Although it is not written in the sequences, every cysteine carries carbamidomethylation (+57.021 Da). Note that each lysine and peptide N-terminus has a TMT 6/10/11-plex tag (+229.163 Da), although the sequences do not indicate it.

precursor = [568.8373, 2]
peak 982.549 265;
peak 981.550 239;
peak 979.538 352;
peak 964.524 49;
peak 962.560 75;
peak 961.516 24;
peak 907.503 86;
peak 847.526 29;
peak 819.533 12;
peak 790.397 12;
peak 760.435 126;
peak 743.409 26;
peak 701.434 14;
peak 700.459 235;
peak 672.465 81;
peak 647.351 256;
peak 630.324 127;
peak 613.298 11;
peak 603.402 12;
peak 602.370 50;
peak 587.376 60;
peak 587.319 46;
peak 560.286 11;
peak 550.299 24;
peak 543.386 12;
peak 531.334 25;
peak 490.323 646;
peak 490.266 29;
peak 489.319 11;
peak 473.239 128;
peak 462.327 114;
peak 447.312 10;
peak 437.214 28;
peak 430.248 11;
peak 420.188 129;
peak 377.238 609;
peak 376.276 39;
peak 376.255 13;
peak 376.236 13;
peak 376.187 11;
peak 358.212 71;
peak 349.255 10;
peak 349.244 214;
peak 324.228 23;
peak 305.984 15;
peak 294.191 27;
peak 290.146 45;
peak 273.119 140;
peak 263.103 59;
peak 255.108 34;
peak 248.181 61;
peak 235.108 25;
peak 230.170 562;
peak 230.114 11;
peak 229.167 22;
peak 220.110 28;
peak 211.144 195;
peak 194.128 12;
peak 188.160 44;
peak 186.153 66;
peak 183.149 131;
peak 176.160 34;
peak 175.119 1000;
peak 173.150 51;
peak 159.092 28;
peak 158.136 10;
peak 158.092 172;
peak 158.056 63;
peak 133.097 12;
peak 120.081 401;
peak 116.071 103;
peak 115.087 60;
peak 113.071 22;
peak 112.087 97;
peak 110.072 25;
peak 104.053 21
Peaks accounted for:
175.119	y1
490.323	b2
377.238	b1
230.170	whole tag
120.081	immonium F
647.351	y5
700.459	b4
349.244	a1
211.144	int(LP)
158.092	y1-NH3
273.119	y2-NH3
183.149	int(LP-CO)
420.188	y3-NH3
473.239	int(PLFD)
630.324	y5-NH3
760.435	y6
462.327	a2
112.087	immonium R-NH3
672.465	a4
962.560	b6
358.212	int(PLF)
587.376	b3
263.103	int(FD)
290.146	y2
847.526	b5
437.214	y3
743.409	y6-NH3
235.108	int(FD-CO)
550.299	y4
324.228	int(LPL)
819.533	a5
376.187	int(LFD)
Call: FLPLFDR
Posterior probability: 99%
Next best: none
Mods: only the fixed ones
Formula: C53[13C]4H86N11[15N]O12
Mass error: +0.7 ppm
Intensity explained: 74%
Bonds covered: 6 of 6
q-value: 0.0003
Protein match: 10 kDa heat shock protein, mitochondrial (Hspe1, Q64433)
Location: 9-15
Neutral mass: 1135.660 Da

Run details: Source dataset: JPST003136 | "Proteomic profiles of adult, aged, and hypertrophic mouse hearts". Derived from Mus musculus. Sample conditions: strain: C57BL/6J; material: heart left ventricle. The protease used was trypsin. Acquisition details: instrument Q Exactive, fragmentation HCD.